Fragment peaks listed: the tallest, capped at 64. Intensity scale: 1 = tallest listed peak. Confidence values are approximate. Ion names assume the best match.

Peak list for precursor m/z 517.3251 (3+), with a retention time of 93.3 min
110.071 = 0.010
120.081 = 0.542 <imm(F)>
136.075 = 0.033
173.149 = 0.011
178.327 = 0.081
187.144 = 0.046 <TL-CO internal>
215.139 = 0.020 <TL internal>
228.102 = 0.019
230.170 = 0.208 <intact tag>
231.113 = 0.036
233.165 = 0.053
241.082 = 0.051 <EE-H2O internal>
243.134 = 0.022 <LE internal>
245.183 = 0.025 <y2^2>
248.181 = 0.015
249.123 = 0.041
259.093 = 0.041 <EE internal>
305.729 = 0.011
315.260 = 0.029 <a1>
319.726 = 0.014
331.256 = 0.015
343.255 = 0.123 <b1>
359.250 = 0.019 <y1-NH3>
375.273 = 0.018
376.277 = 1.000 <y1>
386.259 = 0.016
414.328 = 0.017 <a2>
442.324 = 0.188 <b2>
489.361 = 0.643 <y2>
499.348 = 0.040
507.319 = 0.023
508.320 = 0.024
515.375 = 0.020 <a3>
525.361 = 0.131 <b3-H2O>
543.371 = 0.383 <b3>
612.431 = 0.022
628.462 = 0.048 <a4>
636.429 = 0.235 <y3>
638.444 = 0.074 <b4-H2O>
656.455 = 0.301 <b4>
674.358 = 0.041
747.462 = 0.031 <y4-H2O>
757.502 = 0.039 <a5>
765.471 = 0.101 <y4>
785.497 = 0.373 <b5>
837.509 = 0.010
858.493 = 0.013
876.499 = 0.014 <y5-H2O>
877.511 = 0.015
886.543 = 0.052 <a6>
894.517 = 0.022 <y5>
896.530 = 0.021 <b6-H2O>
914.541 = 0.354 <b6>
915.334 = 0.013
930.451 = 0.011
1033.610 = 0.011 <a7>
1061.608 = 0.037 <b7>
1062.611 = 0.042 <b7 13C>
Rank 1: (tmt)-LVTLEEFLK(tmt) (confident)
Monoisotopic mass: 1548.9533 Da
Mass error: +0.1 ppm
Share of listed intensity explained: 90%
Bond coverage: 8 of 8
Protein's organism: Homo sapiens
Neutral mass: 1548.953 Da
Order not fixed by the main ion series: none

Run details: This sample is of Homo sapiens origin. Sample details: material: cultured cells. Proteolysis: trypsin. Measured on Orbitrap Fusion Lumos (HCD).